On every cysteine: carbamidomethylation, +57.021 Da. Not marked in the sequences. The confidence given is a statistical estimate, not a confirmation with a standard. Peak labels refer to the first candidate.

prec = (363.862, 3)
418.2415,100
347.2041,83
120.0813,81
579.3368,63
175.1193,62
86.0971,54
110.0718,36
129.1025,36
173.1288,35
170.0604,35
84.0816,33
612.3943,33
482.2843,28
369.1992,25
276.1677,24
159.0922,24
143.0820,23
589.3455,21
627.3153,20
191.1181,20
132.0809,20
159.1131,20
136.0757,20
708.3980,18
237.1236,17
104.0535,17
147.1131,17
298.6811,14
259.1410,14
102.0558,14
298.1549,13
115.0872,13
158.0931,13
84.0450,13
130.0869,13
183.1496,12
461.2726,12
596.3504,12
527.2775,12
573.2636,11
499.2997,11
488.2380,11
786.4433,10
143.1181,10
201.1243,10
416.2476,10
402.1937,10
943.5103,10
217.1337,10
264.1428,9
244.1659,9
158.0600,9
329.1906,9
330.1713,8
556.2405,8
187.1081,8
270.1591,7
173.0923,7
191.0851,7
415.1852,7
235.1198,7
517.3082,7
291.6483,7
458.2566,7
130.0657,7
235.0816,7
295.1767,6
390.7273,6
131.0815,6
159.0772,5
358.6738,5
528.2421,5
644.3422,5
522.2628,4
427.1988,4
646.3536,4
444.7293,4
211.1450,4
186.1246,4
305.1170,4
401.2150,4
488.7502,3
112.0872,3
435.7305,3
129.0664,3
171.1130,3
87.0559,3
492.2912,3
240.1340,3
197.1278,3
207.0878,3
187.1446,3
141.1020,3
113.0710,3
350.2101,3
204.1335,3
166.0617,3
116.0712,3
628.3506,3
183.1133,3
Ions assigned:
175.1193: y1 +R
276.1677: y2 +T
347.2041: y3 +A
418.2415: y4 +A
517.3082: y5 +V
646.3536: y6 +E
158.0931: b2++ +WK
573.2636: b4 +EE
259.1410: y2-NH3
329.1906: y3-H2O
401.2150: y4-NH3
499.2997: y5-H2O
628.3506: y6-H2O
298.1549: b2-NH3
427.1988: b3-NH3
556.2405: b4-NH3
84.0450: imm(E-H2O)
84.0816: imm(K-NH3)
102.0558: imm(E)
112.0872: imm(R-NH3)
159.0922: imm(W)
Assignment: WKEEVAATR
Conf.: high
Matched intensity: 31%
Taxon: Sordaria macrospora
Precursor neutral mass: 1088.564 Da
Peptide ends: one end was not made by the enzyme

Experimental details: The origin of the sample is Sordaria macrospora. Conditions of this sample: material: mycelium; medium: Sordaria Westergaard's medium with 50 nM biotin and 40 mg/L arginine; time: 4 days growth; treatment: biotin boost 10 µM, 30 min; extract: biotin affinity purification (Strep-Tactin). Digestion protease: trypsin. Data acquired on Q Exactive HF. Fragment m/z values are singly charged equivalents where a charge could be assigned, and as recorded otherwise.